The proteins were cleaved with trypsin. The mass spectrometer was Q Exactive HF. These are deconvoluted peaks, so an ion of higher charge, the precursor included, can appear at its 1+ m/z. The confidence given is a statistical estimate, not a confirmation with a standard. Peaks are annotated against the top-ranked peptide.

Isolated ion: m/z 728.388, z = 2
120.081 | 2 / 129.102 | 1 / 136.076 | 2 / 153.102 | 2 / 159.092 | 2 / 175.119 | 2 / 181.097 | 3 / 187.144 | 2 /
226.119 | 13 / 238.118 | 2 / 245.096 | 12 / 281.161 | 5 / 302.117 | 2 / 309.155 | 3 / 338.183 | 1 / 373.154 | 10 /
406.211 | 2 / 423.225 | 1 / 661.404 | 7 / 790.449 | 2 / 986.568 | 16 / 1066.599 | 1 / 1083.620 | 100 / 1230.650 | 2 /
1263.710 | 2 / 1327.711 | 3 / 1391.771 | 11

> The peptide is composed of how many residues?
Peptide length = 13 residues.

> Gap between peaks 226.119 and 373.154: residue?
The residue matching the gap of 147.035 is methionine (M) with oxidation, residue mass 147.035.

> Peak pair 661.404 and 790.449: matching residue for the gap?
Peak-to-peak difference 129.045; matches glutamate (E), residue mass 129.043.

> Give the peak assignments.
175.12 y1 | 338.18 y2 | 661.40 y5 | 790.45 y6 | 986.57 y8 | 1083.62 y9 | 1230.65 y10 | 1327.71 y11 | 226.12 b3 | 373.15 b4 | 1066.60 y9-NH3 | 1263.71 y11-CH4SO | 309.16 b4-CH4SO | 406.21 b5-CH4SO | 245.10 internal PM[Oxidation] | 302.12 internal GPM[Oxidation] | 423.23 internal PPVE | 136.08 imm. Y

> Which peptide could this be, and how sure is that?
AGPM[Oxidation]PPVEPLIYR
Probability correct: 99%

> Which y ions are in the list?
y1, y2, y5, y6, y8, y9, y10 and y11.

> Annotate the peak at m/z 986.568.
The peak at m/z 986.568 is assigned to y8, which represents the last 8 residues (PVEPLIYR), charge 1+.

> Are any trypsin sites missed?
Zero missed sites.

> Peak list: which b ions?
b3 and b4.